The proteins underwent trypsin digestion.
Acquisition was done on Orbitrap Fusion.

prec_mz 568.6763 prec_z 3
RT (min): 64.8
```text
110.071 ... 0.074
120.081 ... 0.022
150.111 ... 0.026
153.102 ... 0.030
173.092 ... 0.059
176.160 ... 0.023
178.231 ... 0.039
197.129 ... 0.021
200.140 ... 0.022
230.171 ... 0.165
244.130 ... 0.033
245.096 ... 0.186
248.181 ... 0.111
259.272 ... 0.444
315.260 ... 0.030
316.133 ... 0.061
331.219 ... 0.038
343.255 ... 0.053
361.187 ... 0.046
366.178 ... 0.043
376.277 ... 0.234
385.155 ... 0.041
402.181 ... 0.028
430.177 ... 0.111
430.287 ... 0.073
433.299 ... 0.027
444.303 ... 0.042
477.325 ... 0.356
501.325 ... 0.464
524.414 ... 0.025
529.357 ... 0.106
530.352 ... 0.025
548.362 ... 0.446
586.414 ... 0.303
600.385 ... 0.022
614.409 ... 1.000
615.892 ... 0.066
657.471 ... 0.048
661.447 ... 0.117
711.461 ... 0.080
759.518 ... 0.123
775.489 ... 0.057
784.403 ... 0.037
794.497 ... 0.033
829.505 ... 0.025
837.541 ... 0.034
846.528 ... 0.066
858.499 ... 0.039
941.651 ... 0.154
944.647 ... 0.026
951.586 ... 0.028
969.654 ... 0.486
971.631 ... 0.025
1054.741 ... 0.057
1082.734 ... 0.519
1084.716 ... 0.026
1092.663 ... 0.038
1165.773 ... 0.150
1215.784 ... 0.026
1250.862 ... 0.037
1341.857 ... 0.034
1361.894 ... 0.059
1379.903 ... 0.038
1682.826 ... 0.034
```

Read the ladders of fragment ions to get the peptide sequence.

Given a precursor m/z of 568.6763 and a charge of 3+, the neutral mass equals 1703.007 Da.

Stepping through the y ions from the C-terminus, beginning from water plus a proton (19.018):
y1 376.277: +357.259 = K(+229.16)
y2 477.325: +101.048 = T
y3 548.362: +71.037 = A
y4 661.447: +113.085 = L/I
y5 775.489: +114.042 = N
y6 846.528: +71.039 = A
Last y -> MH+ (whole peptide): 857.49 = an unresolved gap

The b-ion series, read from the N-terminus, with a start of 1.007 (one proton):
b1 343.255: +342.248 = L/I with the terminal +229.16
b2 444.303: +101.048 = T
b3 501.325: +57.022 = G
b4 614.409: +113.084 = L/I
b5 711.461: +97.052 = P
b6 858.499: +147.038 = M(+15.99)

Answer: the peptide is [TMT6plex]-ITGIPM[Oxidation]ANLATK[TMT6plex], with calculated mass 1703.006 Da. Caveat: nothing in these steps tells L from I.

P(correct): 99%
Identified fragments: internal-AT (173.092) | tag ion (230.171) | internal-PM[Oxidation] (245.096) | a(1) (315.260) | internal-PM[Oxidation]A (316.133) | b(1) (343.255) | y(1) (376.277) | internal-PM[Oxidation]AN (430.177) | b(2) (444.303) | y(2) (477.325) | b(3) (501.325) | y(3)-H2O (530.352) | y(3) (548.362) | a(4) (586.414) | b(4) (614.409) | y(4) (661.447) | b(5) (711.461) | y(5) (775.489) | b(6)-CH4SO (794.497) | y(6)-NH3 (829.505) | y(6) (846.528) | b(6) (858.499) | b(9)-CH4SO (1092.663)